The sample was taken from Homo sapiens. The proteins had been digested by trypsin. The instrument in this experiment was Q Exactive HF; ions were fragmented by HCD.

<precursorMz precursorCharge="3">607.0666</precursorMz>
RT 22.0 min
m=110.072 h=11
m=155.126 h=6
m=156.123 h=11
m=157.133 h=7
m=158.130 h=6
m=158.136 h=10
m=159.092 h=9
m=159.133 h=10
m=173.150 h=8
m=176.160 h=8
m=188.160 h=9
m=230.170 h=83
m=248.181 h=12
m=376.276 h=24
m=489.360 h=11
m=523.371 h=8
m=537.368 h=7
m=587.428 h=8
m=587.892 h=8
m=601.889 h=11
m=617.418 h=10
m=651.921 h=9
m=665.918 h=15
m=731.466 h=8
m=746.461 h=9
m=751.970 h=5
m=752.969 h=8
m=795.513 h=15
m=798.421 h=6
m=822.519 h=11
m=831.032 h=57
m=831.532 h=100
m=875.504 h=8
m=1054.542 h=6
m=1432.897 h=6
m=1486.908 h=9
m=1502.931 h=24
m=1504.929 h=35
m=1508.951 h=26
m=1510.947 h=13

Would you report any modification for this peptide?
Yes: a TMT 6/10/11-plex tag on the N-terminus, a TMT 6/10/11-plex tag on K1, a TMT 6/10/11-plex tag on K2 and a TMT 6/10/11-plex tag on K7.

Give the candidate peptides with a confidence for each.
(tmt)-K(tmt)K(tmt)EEQLK(tmt), probability 99%

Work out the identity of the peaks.
230.170 whole tag; 376.276 y1; 489.360 y2; 537.368 b3²⁺; 587.428 b1; 601.889 b4²⁺; 617.418 y3; 665.918 b5²⁺; 746.461 y4; 875.504 y5

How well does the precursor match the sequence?
The theoretical m/z is 607.0656, which gives an error of +1.6 ppm.

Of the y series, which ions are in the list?
y1, y2, y3, y4 and y5.